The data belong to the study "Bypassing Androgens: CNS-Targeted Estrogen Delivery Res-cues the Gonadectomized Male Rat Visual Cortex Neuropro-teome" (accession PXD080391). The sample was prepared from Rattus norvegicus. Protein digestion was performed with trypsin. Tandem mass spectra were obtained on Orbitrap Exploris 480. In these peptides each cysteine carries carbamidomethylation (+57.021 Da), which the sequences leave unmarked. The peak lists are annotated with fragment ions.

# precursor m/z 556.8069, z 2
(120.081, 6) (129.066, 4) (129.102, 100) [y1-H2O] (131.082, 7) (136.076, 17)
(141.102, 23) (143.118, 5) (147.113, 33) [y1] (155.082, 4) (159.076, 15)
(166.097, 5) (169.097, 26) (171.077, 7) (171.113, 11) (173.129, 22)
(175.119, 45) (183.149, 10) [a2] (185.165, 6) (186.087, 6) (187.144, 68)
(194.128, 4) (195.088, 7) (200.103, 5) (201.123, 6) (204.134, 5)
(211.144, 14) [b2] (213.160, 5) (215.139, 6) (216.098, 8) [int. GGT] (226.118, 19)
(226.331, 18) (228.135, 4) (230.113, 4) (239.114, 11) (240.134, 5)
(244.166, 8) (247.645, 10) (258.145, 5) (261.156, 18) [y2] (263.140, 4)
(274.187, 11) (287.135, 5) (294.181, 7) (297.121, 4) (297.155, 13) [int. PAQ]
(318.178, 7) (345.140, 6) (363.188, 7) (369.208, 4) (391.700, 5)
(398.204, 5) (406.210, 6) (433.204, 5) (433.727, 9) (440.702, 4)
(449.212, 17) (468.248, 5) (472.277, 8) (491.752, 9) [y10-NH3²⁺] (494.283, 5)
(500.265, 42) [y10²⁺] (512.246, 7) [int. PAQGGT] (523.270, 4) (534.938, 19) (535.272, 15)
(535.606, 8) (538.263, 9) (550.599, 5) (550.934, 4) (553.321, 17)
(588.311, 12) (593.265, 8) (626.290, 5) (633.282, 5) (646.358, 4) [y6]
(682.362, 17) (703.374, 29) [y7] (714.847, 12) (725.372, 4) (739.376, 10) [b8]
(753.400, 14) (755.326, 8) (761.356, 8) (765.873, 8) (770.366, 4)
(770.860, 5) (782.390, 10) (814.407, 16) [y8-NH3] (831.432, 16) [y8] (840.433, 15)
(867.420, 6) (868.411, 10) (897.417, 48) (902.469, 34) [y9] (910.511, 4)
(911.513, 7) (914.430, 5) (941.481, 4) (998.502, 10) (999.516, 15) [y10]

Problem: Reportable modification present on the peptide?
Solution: No, none.

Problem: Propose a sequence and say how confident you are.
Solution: IPAQGGTNINK (confidence 99%)

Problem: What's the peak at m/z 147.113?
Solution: Ion: y1. m/z: 147.113. Corresponds to the last residue (K), charge 1+.

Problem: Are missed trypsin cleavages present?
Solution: Missed cleavages: none.

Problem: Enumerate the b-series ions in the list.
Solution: b2 and b8.